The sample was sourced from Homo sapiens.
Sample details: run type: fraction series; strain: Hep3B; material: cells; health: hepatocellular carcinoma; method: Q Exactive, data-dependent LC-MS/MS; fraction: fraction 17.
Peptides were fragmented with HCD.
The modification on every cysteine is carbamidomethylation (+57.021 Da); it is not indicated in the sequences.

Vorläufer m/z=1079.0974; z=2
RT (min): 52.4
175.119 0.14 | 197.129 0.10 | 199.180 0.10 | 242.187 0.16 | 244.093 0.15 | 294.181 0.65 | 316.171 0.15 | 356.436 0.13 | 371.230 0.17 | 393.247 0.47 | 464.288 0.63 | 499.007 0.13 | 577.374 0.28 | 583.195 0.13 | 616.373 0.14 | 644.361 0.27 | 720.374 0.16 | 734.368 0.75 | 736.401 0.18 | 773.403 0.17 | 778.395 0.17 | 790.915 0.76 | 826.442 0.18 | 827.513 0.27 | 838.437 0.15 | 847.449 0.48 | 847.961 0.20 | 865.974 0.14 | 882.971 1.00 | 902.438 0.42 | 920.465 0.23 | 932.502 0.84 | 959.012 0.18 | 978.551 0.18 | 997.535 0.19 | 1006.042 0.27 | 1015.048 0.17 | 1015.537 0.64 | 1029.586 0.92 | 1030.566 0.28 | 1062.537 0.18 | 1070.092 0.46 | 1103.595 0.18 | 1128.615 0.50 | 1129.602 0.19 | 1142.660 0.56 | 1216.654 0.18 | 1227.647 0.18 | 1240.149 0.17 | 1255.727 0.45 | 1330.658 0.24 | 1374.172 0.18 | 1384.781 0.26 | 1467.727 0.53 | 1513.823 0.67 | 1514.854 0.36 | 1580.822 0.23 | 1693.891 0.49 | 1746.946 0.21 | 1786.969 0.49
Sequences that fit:
- KLESSVEELISDHLLAVFK, probability 99%
Elemental formula: C98H161N23O31; Share of listed intensity explained: 76%; Bonds covered: 15 of 18; Organism: Homo sapiens; Neutral mass: 2156.180 Da; Order not shown by the fragments: S4-V6, S11-D12
Ions assigned: 882.97 -> b(16)++, 1029.59 -> y(9)+, 932.50 -> b(17)++, 790.92 -> b(14)++, 734.37 -> b(13)++, 1513.82 -> y(13)+, 294.18 -> y(2)+, 1015.54 -> b(9)+, 464.29 -> y(4)+, 1142.66 -> y(10)+, 1467.73 -> b(13)+, 1128.62 -> b(10)+, 1786.97 -> y(16)+, 1693.89 -> b(15)+, 847.45 -> b(15)++, 393.25 -> y(3)+, 1070.09 -> precursor-H2O++, 1255.73 -> y(11)+, 902.44 -> b(8)+, 577.37 -> y(5)+, 827.51 -> y(7)+, 644.36 -> b(6)+, 1006.04 -> b(18)++, 1384.78 -> y(12)+, 1330.66 -> b(12)+, 1580.82 -> b(14)+, 1746.95 -> b(16)-H2O+, 997.54 -> b(9)-H2O+, 371.23 -> b(3)+, 1015.05 -> y(18)++, 773.40 -> b(7)+, 242.19 -> b(2)+, 838.44 -> b(15)-H2O++